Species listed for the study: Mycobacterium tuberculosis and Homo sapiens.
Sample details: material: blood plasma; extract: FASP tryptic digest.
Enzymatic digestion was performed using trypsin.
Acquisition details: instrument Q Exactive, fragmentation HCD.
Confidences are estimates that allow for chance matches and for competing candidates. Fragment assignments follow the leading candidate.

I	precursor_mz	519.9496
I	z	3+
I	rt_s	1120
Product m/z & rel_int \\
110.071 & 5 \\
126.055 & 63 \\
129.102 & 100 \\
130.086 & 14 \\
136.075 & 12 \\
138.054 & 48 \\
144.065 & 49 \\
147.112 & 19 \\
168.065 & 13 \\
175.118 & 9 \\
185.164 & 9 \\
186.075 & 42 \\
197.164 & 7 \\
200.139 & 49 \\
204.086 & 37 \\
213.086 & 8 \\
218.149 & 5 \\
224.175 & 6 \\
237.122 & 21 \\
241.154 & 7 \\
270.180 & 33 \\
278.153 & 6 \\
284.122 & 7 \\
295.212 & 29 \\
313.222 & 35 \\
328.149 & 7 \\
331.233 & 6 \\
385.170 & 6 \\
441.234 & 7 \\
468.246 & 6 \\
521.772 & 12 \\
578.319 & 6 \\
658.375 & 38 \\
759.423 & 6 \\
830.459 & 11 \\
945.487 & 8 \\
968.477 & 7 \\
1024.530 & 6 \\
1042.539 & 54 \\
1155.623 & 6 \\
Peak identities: -
Match: not identified
Precursor neutral mass: 1556.827 Da